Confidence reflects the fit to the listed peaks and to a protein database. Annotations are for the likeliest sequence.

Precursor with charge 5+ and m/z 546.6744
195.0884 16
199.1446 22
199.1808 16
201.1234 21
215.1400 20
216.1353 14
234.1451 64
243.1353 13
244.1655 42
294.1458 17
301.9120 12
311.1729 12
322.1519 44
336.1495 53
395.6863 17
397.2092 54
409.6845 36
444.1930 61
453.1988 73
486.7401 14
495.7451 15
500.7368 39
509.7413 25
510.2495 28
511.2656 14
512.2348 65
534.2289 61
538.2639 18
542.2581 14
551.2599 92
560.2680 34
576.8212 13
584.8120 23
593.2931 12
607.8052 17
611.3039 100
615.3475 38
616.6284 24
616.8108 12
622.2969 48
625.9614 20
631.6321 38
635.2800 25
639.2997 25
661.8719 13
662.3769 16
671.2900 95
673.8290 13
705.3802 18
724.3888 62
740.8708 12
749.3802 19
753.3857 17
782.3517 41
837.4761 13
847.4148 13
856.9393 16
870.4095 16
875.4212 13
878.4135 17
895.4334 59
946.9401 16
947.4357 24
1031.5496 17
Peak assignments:
y2 +SK 234.1451
y3 +Y 397.2092
y4 +D 512.2348
y5 +V 611.3039
y6 +L 724.3888
y7 +I 837.4761
y9 +GH 1031.5496
y10 2+ +H 584.8120
y13 2+ +NTN 749.3802
b4 534.2289
b5 +H 671.2900
b5 2+ 336.1495
b6 2+ +F 409.6845
b7 2+ +S 453.1988
b8 2+ +L 509.7413
b9 2+ +T 560.2680
b10 2+ +L 616.8108
b11 2+ +N 673.8290
b15 2+ 878.4135
b16 2+ +H 946.9401
b16 3+ 631.6321
y2-H2O 216.1353
y5-H2O 593.2931
y13-NH3 2+ 740.8708
b7-H2O 2+ 444.1930
b8-H2O 2+ 500.7368
b9-H2O 2+ 551.2599
b10-H2O 2+ 607.8052
internal-HG 195.0884
internal-SL 201.1234
internal-LT 215.1400
b16 2+ isotope 947.4357
Sequences that fit:
1. DRFN(deam)HFSLTLNTNHGHILVDYSK (95%)
Formula: C122H181N35O37 | Explained intensity: 63% | Cleavages seen: 17 of 22 | From protein: Glucose-6-phosphate isomerase (GPI, P06744) | Species: Homo sapiens | Precursor neutral mass: 2728.336 Da

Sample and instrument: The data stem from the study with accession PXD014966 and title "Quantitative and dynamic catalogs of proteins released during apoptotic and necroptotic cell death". The sample comes from Homo sapiens. Recorded for this sample: time: 7 h; method: label-free. Digestion enzyme: trypsin. The fragments were produced by HCD.